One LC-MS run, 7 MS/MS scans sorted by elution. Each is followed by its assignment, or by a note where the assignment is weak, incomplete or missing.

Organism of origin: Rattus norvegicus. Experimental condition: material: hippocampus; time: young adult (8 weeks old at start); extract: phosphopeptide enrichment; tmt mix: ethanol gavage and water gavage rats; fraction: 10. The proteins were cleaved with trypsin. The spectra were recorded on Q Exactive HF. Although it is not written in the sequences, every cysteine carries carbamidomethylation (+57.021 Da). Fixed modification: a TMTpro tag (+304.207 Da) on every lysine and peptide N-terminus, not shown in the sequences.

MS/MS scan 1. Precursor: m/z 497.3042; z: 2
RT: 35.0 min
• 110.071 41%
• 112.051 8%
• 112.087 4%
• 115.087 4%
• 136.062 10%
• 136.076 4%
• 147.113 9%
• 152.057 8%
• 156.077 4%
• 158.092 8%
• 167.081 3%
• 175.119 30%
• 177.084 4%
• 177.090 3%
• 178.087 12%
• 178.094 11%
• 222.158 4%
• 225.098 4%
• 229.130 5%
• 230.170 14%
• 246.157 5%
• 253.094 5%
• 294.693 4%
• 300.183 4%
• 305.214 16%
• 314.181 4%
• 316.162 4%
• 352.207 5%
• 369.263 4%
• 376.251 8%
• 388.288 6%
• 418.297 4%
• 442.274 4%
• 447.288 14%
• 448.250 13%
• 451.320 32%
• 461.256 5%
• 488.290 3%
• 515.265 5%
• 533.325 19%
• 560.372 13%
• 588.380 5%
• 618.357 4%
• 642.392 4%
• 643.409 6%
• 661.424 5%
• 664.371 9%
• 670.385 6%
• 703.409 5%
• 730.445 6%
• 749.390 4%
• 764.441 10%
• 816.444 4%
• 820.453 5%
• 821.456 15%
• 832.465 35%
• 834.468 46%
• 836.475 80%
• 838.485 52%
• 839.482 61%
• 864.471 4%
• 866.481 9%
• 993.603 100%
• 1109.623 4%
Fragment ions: y1 +R = 175.12; y2 +A = 246.16; y6 = 618.36; b1 +A = 376.25; b2 +A = 447.29; b3 +L = 560.37; b4 +T = 661.42; y1-17 = 158.09; y2-17 = 229.13; y3-17 = 316.16; b4-18 = 643.41; b5-18 = 730.45; precursor = 993.60; Imm-R-17 = 112.09; whole tag = 305.21
Plausible peptides: {"AALTSAR": 0.85, "none of these": 0.15}
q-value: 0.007 | Order not fixed by the main ion series: none

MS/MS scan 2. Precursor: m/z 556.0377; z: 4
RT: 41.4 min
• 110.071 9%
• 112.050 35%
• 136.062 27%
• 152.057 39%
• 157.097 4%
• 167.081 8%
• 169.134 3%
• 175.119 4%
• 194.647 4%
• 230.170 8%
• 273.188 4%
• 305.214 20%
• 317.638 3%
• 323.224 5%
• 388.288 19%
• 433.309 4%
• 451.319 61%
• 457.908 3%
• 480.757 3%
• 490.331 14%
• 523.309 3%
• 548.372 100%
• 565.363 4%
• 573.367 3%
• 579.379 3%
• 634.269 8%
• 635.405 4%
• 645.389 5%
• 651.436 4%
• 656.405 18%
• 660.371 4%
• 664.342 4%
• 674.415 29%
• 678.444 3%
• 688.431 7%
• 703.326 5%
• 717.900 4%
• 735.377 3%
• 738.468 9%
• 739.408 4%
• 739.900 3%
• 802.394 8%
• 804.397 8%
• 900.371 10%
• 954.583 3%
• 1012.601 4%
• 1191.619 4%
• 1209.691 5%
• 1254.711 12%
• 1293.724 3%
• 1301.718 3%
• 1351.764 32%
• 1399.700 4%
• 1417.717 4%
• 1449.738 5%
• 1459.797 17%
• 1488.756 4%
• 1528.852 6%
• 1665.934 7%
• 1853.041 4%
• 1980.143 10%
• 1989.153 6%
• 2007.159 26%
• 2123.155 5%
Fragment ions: none made
Plausible peptides: no confident match

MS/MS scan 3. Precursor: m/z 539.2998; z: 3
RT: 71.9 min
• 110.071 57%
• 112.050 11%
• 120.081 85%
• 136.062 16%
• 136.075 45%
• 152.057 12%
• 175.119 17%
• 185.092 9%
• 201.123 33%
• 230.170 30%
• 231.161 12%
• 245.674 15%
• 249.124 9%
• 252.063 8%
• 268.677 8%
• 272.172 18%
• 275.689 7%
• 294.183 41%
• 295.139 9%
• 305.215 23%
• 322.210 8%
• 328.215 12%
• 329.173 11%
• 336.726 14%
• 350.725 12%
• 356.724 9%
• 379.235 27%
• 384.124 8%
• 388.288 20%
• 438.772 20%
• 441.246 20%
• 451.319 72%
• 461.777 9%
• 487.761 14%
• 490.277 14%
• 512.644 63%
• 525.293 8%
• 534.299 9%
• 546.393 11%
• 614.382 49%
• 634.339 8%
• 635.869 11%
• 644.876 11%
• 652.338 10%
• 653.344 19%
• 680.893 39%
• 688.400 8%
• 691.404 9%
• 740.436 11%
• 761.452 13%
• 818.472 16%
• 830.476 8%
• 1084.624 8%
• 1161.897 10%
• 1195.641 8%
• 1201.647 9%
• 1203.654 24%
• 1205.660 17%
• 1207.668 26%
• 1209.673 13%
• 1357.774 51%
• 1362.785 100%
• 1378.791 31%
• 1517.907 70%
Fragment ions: y1 +K = 451.32; y2 +Y = 614.38; y3 +F = 761.45; y4 +G = 818.47; b1^2+ +R = 231.16; b3-98^2+ = 294.18; b4-98^2+ = 350.73; b5-98^2+ = 379.24; b7-98^2+ = 534.30; Imm-F = 120.08; Imm-Y = 136.08; whole tag = 305.22
Plausible peptides: {"RGS(ph)LGFYK": 0.95}
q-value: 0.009 | From protein: Spectrin beta chain, non-erythrocytic 2 (Sptbn2, Q9QWN8) | Location: 2252-2259 | Order not fixed by the main ion series: G2-L4

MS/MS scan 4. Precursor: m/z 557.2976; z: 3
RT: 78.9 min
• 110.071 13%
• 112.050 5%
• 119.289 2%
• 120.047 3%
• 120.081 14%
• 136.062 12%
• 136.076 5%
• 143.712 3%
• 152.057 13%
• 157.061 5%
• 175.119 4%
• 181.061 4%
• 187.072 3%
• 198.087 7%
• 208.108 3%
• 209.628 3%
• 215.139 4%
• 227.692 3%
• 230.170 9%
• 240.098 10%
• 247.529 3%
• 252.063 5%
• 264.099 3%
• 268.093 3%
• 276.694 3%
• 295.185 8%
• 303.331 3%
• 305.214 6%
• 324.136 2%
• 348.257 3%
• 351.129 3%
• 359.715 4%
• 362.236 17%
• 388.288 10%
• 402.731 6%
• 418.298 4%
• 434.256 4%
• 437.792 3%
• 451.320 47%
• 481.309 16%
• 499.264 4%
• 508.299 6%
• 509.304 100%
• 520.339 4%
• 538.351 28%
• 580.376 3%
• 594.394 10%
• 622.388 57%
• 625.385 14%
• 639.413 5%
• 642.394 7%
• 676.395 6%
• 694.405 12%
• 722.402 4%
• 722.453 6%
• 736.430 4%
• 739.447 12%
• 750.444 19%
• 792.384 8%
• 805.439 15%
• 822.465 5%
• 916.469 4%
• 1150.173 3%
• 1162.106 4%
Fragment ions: y1 +K = 451.32; y2 +S = 538.35; y3 +S = 625.39; y4 +S(ph) = 792.38; b1 +G = 362.24; b2 +F = 509.30; b3 +L = 622.39; b4 +Q = 750.44; y2-18 = 520.34; y4-98 = 694.41; y5-98 = 822.47; a2 = 481.31; a3 = 594.39; a4 = 722.45; Imm-F = 120.08; whole tag = 305.21
Plausible peptides: {"GFLQQS(ph)SSK": 0.95}
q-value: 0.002 | From protein: Sodium-coupled neutral amino acid transporter 3 (Slc38a3, Q9JHZ9) | Location: 46-54 | Order not fixed by the main ion series: none

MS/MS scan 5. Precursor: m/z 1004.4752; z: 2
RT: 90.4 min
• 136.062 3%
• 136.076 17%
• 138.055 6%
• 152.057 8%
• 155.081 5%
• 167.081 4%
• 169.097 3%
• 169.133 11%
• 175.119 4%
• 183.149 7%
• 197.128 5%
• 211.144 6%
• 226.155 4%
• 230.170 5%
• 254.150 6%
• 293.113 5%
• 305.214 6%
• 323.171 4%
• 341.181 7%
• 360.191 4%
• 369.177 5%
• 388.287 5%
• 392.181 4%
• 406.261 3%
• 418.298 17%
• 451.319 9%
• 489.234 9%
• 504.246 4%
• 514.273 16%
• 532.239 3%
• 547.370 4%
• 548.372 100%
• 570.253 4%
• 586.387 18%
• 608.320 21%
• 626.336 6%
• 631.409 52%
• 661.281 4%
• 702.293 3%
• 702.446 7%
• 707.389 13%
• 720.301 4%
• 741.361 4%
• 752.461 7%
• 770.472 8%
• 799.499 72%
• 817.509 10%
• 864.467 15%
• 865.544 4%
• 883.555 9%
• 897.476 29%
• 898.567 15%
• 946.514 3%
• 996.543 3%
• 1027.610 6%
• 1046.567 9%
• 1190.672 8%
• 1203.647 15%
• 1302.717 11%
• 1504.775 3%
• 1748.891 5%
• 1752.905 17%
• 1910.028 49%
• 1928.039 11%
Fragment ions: none made
Plausible peptides: not identified

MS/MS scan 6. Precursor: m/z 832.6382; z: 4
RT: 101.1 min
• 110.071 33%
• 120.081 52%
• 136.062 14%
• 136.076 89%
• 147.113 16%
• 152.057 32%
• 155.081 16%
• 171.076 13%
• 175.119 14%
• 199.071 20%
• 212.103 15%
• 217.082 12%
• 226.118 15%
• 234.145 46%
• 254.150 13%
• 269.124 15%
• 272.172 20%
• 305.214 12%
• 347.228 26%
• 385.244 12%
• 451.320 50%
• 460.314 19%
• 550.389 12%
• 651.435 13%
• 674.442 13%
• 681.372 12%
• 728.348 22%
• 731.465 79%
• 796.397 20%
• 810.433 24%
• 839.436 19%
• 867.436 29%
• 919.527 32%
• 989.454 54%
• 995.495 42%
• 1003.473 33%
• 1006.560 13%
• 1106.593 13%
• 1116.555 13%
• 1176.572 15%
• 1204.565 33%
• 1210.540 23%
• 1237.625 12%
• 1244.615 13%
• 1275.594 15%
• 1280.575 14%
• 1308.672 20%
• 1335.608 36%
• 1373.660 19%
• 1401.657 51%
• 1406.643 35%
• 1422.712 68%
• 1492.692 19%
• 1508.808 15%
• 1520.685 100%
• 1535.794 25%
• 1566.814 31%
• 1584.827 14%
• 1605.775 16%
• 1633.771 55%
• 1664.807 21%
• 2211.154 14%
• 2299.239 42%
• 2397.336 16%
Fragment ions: none made
Plausible peptides: no reliable match

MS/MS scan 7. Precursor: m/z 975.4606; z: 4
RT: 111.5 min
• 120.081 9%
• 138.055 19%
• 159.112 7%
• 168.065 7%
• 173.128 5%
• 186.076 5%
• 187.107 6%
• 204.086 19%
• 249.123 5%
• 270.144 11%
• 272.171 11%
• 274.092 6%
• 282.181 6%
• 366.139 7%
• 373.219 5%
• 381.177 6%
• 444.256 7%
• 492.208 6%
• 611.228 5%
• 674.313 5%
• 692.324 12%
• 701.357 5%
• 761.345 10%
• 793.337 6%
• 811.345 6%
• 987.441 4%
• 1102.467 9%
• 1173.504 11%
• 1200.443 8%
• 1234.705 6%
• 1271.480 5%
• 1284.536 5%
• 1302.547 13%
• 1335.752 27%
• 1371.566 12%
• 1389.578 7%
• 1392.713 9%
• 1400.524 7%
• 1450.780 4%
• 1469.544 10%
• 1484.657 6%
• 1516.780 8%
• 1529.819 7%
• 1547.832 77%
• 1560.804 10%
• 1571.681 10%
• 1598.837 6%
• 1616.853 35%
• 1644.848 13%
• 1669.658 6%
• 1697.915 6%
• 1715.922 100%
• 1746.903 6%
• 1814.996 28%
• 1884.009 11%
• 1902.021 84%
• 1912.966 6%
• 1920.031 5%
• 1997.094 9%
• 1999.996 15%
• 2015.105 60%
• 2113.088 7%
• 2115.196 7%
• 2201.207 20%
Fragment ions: none made
Plausible peptides: no confident match